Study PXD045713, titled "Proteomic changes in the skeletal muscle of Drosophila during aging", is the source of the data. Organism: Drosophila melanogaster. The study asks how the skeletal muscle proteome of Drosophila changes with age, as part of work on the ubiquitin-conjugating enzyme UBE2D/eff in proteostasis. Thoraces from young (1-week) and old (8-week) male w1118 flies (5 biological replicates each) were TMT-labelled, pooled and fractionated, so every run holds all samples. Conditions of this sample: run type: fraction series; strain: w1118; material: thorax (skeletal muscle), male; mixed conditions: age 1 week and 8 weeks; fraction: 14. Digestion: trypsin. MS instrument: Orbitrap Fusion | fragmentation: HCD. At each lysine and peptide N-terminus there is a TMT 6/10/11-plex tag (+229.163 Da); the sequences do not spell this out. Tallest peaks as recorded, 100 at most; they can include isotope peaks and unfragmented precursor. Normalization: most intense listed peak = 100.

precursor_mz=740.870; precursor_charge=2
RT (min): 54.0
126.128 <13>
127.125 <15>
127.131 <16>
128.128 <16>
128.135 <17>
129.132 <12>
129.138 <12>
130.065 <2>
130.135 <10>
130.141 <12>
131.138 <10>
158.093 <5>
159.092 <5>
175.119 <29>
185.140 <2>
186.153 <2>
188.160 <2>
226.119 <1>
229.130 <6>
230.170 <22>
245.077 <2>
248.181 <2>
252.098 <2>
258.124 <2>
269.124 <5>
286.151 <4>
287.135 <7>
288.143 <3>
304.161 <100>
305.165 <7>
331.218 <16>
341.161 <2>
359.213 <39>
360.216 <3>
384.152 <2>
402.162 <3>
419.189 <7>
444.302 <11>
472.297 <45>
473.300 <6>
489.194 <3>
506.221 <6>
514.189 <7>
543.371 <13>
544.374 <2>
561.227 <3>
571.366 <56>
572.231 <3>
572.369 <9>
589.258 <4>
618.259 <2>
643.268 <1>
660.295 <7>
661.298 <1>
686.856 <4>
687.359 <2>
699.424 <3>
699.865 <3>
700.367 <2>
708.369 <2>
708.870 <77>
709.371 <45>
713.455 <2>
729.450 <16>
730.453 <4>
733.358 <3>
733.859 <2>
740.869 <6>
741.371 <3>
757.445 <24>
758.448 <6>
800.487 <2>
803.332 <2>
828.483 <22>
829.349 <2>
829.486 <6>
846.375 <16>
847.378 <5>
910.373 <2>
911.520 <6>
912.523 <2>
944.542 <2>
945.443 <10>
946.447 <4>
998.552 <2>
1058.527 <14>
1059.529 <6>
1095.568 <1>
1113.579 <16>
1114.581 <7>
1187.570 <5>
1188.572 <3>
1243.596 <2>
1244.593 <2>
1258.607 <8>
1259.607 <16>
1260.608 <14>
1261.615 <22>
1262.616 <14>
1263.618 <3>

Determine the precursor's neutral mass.
Applying (m/z − 1.00728) × 2 yields 1479.725 Da.

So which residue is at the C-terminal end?
Residue: arginine (R).

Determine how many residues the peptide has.
Length: 10 residues.

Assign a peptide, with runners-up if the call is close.
ELVWAM[Oxidation]SDER
How sure: 0.99
Runners-up: nothing close

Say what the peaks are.
175.119 (y1), 304.161 (y2), 419.189 (y3), 506.221 (y4), 910.373 (y7), 359.213 (b1), 472.297 (b2), 571.366 (b3), 757.445 (b4), 828.483 (b5), 158.093 (y1-17), 286.151 (y2-18), 287.135 (y2-17), 402.162 (y3-17), 489.194 (y4-17), 589.258 (y5-64), 660.295 (y6-64), 846.375 (y7-64), 945.443 (y8-64), 1058.527 (y9-64), 911.520 (b6-64), 998.552 (b7-64), 1113.579 (b8-64), 331.218 (a1), 444.302 (a2), 543.371 (a3), 729.450 (a4), 800.487 (a5), 708.870 (p-64^2+), 740.869 (p^2+), 245.077 (int DE), 258.124 (int WA), 159.092 (imm. W), 230.170 (tag ion), 126.128 (tag reporter), 127.125 (tag reporter), 127.131 (tag reporter), 128.128 (tag reporter), 128.135 (tag reporter), 129.132 (tag reporter), 129.138 (tag reporter), 130.135 (tag reporter), 130.141 (tag reporter), 131.138 (tag reporter), 305.165 (y2 M+1), 360.216 (b1 M+1), 473.300 (b2 M+1), 544.374 (a3 M+1), 572.369 (b3 M+1), 661.298 (y6-64 M+1), 709.371 (p-64^2+ M+1), 730.453 (a4 M+1), 741.371 (p^2+ M+1), 758.448 (b4 M+1), 829.486 (b5 M+1), 847.378 (y7-64 M+1), 912.523 (b6-64 M+1), 946.447 (y8-64 M+1), 1059.529 (y9-64 M+1), 1114.581 (b8-64 M+1)

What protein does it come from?
GEO10850p1 (Dmel\CG7695, Q9VE57), residues 45 to 54.

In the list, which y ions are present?
y1, y2, y3, y4 and y7.

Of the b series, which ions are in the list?
b1, b2, b3, b4 and b5.